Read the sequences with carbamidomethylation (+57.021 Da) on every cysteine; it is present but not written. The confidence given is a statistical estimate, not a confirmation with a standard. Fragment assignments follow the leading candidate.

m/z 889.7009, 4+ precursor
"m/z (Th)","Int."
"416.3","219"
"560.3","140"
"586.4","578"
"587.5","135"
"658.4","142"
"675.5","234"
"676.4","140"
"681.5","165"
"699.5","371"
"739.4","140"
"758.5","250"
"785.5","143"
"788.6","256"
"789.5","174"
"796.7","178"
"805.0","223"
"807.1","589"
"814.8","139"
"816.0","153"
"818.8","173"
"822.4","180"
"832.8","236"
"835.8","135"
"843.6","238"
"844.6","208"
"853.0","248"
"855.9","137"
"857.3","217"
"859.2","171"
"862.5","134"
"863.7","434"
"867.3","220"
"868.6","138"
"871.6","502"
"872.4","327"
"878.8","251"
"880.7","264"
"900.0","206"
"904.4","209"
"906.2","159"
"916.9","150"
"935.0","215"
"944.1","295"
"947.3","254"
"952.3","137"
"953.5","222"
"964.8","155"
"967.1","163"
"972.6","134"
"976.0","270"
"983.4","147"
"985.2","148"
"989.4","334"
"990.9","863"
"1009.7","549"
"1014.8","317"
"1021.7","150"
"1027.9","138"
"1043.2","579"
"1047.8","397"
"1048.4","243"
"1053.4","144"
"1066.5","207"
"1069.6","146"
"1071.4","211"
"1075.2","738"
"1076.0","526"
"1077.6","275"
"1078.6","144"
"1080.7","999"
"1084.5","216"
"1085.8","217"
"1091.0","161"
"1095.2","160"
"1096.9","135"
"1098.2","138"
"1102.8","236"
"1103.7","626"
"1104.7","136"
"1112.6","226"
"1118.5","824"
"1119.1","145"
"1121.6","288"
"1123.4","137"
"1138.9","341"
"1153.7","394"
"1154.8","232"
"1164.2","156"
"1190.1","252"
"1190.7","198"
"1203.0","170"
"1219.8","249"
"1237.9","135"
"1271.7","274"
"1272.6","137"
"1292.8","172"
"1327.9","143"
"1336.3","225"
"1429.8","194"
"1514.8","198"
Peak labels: 416.3 (y4), 586.4 (y6), 699.5 (y7), 1014.8 (y10), 1292.8 (y12), 1043.2 (y29^3), 1138.9 (y32^3), 1190.1 (b23^2), 1271.7 (b24^2), 1336.3 (b25^2), 1047.8 (b30^3), 1118.5 (b32^3), 681.5 (y7-H2O), 868.6 (y9-NH3), 1084.5 (b12-H2O), 989.4 (b11 or y18^2), 1080.7 (y30^3 or b31^3), 587.5 (y6 isotope)
ID: AASSLTGDNATIPNHKDITDQLDYEGELGIVIGK (confidence 99%)
Modifications: none
Explained intensity: 26%
Bond coverage: 10 of 33
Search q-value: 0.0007
From protein: Uncharacterized protein SAV0968 (SAV0968, Q99VC2)
Residues: 122-155
Measured neutral mass: 3554.774 Da
Stretches of unproven order: S3-L5, T6-L22, G26-E27, G29-I30, V31-I32, G33-K34

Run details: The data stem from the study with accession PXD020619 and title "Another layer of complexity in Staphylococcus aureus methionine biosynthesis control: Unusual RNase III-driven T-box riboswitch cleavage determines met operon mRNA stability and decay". The origin of the sample is Staphylococcus aureus subsp. aureus str. Newman. Experimental condition: strain: Newman; material: cells; medium: chemically defined medium without methionine; treatment: methionine addition after methionine deprivation; dose: 10 mM methionine; time: 240 min after methionine addition; method: Orbitrap Elite, label-free. Proteins were cut into peptides with trypsin. Tandem mass spectra were obtained by CID. MS2 resolution: low (0.5 m/z tolerance).